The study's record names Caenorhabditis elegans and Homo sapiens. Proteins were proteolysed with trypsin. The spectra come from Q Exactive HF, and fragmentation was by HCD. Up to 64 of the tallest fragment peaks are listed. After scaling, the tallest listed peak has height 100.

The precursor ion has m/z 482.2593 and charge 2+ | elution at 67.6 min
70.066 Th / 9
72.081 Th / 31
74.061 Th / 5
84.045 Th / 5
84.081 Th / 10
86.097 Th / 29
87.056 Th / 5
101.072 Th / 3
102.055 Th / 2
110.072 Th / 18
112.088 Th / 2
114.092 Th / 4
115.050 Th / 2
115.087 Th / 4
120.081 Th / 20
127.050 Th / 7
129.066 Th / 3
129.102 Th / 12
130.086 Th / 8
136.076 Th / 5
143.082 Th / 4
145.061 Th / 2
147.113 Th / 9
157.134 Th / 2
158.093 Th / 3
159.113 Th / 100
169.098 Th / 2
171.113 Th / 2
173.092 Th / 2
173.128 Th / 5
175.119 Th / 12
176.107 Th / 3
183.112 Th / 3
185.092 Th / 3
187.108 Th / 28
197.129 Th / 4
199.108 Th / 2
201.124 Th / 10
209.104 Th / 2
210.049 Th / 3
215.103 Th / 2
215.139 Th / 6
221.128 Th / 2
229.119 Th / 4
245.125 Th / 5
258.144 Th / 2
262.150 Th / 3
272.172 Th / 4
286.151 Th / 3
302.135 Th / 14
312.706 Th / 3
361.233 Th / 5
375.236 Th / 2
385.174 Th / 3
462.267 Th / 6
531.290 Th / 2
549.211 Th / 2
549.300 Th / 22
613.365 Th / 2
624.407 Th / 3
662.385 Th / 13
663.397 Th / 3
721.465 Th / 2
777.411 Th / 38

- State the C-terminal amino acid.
  Arginine [R].

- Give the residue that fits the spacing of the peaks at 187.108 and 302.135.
  The gap equals 115.027 and corresponds to aspartate (D), which has a residue mass of 115.027.

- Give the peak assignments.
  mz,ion
72.081,immonium V
86.097,immonium L/I
112.088,immonium R-17
158.093,y1-17
159.113,a2
169.098,b2-18
173.128,internal-LS-28
175.119,y1
183.112,internal-LS-18
187.108,b2
201.124,internal-LS
215.103,internal-VD
229.119,internal-DL
245.125,y2-17
262.150,y2
302.135,b3
375.236,y3
462.267,y4
531.290,y5-18
549.300,y5
662.385,y6
777.411,y7

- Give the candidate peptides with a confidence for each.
  SVDLSSISR [near certain]

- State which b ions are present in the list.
  b2 and b3.

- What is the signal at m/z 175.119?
  What appears at m/z 175.119 is y1, namely the last residue (R), charge 1+.